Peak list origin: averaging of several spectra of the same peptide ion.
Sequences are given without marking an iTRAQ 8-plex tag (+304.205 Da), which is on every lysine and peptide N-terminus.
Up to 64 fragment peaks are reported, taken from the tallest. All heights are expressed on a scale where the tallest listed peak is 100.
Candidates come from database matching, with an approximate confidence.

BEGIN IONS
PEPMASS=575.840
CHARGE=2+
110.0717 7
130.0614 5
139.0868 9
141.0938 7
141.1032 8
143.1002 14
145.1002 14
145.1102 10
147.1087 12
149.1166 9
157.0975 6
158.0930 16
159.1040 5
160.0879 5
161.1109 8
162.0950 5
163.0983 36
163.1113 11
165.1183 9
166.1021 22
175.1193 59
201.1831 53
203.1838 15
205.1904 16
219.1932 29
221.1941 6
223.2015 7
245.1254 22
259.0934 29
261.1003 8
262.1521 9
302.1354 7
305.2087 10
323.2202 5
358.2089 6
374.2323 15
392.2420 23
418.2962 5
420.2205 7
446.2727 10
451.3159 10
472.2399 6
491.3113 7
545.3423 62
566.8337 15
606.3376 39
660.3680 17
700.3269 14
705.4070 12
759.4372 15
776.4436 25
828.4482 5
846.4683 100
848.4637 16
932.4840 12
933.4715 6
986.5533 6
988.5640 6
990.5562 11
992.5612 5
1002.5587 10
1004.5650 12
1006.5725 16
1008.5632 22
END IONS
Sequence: SVDVAISR (confident)
Mods: only the fixed ones
Bond coverage: 7 of 7
Protein's organism: Escherichia coli
Order taken from the database: none
Fragment ions: y5 at 545.34, y1 at 175.12, b3 at 606.34, b5 at 776.44, b1 at 392.24, y2-17 at 245.13, y6 at 660.37, y1-17 at 158.09, prec-18^2+ at 566.83, y7 at 759.44, b4 at 705.41, y4 at 446.27, whole tag at 305.21, y2 at 262.15, b2 at 491.31, y3-17 at 358.21

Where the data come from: Species: Escherichia coli. The technique used to fragment the peptides was HCD.